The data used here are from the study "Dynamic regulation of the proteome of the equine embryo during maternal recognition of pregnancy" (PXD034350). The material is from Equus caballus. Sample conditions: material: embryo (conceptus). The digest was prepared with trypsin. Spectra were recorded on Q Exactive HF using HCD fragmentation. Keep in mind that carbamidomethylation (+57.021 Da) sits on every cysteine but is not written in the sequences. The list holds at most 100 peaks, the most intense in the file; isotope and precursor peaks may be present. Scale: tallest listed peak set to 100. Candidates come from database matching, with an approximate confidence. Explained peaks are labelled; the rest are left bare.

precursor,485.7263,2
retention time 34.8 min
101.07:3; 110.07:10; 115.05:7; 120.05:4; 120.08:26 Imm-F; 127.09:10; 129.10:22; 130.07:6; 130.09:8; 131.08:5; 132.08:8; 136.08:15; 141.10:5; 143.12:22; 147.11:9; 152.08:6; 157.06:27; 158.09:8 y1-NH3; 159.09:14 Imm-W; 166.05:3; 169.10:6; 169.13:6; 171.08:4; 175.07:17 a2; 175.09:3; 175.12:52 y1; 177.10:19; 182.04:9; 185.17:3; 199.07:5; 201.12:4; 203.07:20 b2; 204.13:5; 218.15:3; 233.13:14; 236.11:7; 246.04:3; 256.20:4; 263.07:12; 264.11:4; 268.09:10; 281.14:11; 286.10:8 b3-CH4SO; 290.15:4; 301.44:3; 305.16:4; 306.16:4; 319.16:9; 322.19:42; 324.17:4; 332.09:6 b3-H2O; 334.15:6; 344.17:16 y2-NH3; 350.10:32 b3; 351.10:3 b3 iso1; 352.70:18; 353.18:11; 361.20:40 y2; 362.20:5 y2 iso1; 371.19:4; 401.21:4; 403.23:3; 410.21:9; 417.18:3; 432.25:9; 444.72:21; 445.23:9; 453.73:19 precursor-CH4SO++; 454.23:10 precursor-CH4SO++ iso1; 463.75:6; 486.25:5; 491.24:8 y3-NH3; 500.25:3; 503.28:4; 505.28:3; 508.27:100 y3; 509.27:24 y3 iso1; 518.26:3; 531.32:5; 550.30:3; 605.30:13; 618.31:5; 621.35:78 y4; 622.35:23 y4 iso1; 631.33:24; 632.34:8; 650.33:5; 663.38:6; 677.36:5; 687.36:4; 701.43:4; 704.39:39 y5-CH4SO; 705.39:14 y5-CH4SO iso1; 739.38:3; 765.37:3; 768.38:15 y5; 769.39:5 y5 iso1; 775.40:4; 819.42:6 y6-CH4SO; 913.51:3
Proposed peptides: {"SDM(ox)IFWR": "firm, 98%"}
Elemental formula: C44H63N11O12S
Calculated mass: 969.4378 Da
Mass error: +0.2 ppm
Precursor neutral mass: 969.438 Da